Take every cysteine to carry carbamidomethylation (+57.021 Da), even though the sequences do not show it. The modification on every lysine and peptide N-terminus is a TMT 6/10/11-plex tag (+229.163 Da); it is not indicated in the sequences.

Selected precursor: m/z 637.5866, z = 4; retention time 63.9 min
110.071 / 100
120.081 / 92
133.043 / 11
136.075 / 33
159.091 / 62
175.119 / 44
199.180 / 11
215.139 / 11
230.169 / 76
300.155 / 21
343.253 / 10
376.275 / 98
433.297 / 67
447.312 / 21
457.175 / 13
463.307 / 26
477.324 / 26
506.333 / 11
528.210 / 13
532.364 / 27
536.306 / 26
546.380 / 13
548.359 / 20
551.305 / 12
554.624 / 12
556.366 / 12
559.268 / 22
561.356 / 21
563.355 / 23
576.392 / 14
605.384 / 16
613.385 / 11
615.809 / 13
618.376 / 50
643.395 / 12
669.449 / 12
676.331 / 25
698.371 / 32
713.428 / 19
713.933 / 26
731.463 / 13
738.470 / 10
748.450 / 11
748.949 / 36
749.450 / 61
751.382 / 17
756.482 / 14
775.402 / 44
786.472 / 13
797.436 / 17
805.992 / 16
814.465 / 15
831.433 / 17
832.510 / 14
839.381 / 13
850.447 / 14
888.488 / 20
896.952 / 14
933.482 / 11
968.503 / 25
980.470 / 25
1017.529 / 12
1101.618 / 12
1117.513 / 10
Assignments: 376.275 y1 | 536.306 y2 | 980.470 b7 | 559.268 b8^2 | 615.809 b9^2 | 110.071 immonium H | 120.081 immonium F | 133.043 immonium C(cam) | 159.091 immonium W | 230.169 cleaved tag
Sequence: EMNSAFAHLPQGVLWTCK
Match confidence: probable, 90%
Modifications: only the fixed ones | Elemental formula: C109[13C]8H181N27[15N]2O30S2 | Monoisotopic mass: 2546.3180 Da | Mass error: -0.3 ppm | Bonds covered: 5 of 17 | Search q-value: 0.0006 | Precursor neutral mass: 2546.317 Da | Residues the ladder does not order: E1-A7, P10-T16
Likely interfering peptide: SSFFVNGLTLGGQK (3+), giving 551.305 b3 | 561.356 y3 | 618.376 y4 | 698.371 b4 | 731.463 y5 | 797.436 b5 | 832.510 y6 | 968.503 b7

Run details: Origin (species): Mus musculus. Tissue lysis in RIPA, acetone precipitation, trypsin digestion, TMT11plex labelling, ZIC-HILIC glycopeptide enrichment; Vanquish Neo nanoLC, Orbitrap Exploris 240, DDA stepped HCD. Recorded for this sample: strain: C57BL/6N; sex: male and female mixed in TMT set. Digestion enzyme: trypsin. Acquired on Orbitrap Exploris 240 with HCD.